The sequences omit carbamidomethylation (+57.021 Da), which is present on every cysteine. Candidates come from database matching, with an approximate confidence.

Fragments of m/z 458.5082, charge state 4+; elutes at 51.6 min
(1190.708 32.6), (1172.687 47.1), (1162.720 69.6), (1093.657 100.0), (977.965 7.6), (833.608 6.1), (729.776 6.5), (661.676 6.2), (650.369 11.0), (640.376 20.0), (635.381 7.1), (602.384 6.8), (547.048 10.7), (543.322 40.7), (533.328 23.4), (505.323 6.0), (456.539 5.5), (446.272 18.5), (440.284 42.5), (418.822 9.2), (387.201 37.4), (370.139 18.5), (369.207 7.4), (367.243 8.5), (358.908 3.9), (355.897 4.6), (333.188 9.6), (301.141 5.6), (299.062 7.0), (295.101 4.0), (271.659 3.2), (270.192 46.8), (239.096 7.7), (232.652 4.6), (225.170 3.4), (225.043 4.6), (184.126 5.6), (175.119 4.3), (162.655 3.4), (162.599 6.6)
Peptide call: RIPPPPRPVT[+79.9663]PPLASR
Confidence: near certain, 99%
Elemental formula: C80H136N25O22P
Error: +0.4 ppm
Cleavages seen: 8 of 15
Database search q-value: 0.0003
What each peak is:
ion	m/z
y_1	175.119
b_3(2+)	184.126
b_4(2+)	232.652
b_2	270.192
y_3	333.188
b_3	367.243
y_4	446.272
y_5	543.322
y_12-H3PO4(2+)	635.381
y_6	640.376
b_10-H3PO4	1093.657
y_11-H3PO4	1172.687
b_11-H3PO4	1190.708

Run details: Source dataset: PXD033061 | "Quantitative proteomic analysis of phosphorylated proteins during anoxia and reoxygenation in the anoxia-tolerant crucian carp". This sample is of Carassius carassius origin. The study asks how protein phosphorylation in the brain and liver of the anoxia-tolerant crucian carp changes during anoxia and reoxygenation. Fish were kept 5 days in normoxia, 5 days in anoxia, or 5 days in anoxia followed by 1 day of reoxygenation, and phosphopeptides were quantified label-free. This deposit holds only brain runs. Cleaved with trypsin. Instrument = Q Exactive.